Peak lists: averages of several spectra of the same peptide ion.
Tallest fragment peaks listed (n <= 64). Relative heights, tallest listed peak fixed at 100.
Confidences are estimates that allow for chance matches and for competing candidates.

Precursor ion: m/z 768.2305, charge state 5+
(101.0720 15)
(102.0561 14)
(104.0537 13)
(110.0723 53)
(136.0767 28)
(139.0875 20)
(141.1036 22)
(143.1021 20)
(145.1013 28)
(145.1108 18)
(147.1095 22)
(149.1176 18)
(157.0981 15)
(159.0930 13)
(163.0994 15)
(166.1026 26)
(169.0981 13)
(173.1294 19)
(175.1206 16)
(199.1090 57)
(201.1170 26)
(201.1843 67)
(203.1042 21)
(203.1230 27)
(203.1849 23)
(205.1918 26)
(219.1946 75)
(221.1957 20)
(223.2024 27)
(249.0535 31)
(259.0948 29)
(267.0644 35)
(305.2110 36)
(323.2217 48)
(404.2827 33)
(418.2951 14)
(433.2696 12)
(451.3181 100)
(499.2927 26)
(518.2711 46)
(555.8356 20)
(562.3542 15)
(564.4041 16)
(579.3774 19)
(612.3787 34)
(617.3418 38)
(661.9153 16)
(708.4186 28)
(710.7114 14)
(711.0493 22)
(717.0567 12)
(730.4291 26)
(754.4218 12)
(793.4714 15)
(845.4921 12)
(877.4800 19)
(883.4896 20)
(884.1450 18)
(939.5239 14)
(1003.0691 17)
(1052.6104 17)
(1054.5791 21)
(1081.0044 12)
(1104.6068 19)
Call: (+304.21)-QFLSLMEK(+304.21)PDVDHIEGLSPAISIEQK(+304.21)
Reliability: 0.90
Lower-ranked matches: none in contention
Modified residues: an iTRAQ 8-plex tag on the N-terminus, an iTRAQ 8-plex tag on K8 and an iTRAQ 8-plex tag on K26; Theoretical neutral mass: 3836.1162 Da; Bonds covered: 8 of 25; Protein match: UvrABC system protein A (uvrA, P0A698); Position in protein: 63-88; Taxon: Escherichia coli
Labelled peaks: {"immonium Q": 101.0720, "immonium E": 102.0561, "immonium M": 104.0537, "immonium H": 110.0723, "whole tag": 305.2110, "b(1)+": 433.2696, "y(1)+": 451.3181, "y(2)-NH3+": 562.3542, "y(2)+": 579.3774, "y(3)+": 708.4186, "b(13)+++": 717.0567, "b(8)++": 793.4714, "b(18)+++": 883.4896, "b(20)+++": 939.5239}

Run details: Sample species: Escherichia coli. The data were collected using HCD fragmentation.